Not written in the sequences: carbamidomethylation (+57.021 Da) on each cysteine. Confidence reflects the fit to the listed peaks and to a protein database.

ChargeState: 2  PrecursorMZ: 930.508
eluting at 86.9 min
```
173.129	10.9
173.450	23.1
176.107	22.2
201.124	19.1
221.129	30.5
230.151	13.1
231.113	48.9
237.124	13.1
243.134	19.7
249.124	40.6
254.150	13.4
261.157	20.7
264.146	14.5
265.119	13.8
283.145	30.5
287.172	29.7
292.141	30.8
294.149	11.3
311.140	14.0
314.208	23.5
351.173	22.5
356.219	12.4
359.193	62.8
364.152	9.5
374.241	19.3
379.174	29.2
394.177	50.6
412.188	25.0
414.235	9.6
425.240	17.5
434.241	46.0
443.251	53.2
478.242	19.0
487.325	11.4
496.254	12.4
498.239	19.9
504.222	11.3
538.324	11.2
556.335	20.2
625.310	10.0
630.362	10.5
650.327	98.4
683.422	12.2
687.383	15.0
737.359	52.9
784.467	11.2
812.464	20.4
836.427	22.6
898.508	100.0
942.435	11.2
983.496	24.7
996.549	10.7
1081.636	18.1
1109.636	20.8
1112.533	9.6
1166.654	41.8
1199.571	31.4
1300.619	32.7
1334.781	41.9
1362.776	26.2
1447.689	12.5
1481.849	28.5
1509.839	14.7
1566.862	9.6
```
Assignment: LSAAAIREPSLGPVFGM[Oxidation]K - secure, 99%
Modifications: oxidation on M17 | Elemental formula: C83H138N22O24S | Theoretical neutral mass: 1858.9975 Da | Share of listed intensity explained: 36% | Bond coverage: 10 of 17 | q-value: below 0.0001 | Species: Fusobacterium nucleatum
Peak identities:
| m/z | ion |
|---|---|
| 898.508 | precursor-CH4SO^2 |
| 434.241 | y4-CH4SO |
| 1334.781 | a14 |
| 1166.654 | b12 |
| 287.172 | y3-CH4SO |
| 1481.849 | a15 |
| 1362.776 | b14 |
| 351.173 | y3 |
| 1109.636 | b11 |
| 812.464 | b8 |
| 498.239 | y4 |
| 201.124 | b2 |
| 1081.636 | a11 |
| 687.383 | y7-CH4SO |
| 1509.839 | b15 |
| 254.150 | b3-H2O |
| 230.151 | y2-CH4SO |
| 683.422 | b7 |
| 294.149 | y2 |
| 784.467 | a8 |
| 173.129 | a2 |
| 996.549 | b10 |
| 630.362 | y6-CH4SO |
| 414.235 | b5 |
| 1566.862 | b16 |
Looks chimeric with: FTYFTSEFVSPGHPDK/2 at m/z 929.94, with b2 249.124, y3 359.193, b3 412.188, y4 496.254, y6 650.327, y7 737.359, y8 836.427, y9 983.496, y10 1112.533, y11 1199.571, y12 1300.619, y13 1447.689

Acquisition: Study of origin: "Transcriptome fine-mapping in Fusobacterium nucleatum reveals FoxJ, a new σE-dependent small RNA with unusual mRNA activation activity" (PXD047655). The sample comes from Fusobacterium nucleatum subsp. nucleatum ATCC 23726. Sample conditions: strain: ATCC 23726; material: cells; genome: NZ_CP028109.1. Protein digestion was performed with trypsin. The instrument in this experiment was Orbitrap Fusion; ions were fragmented by HCD.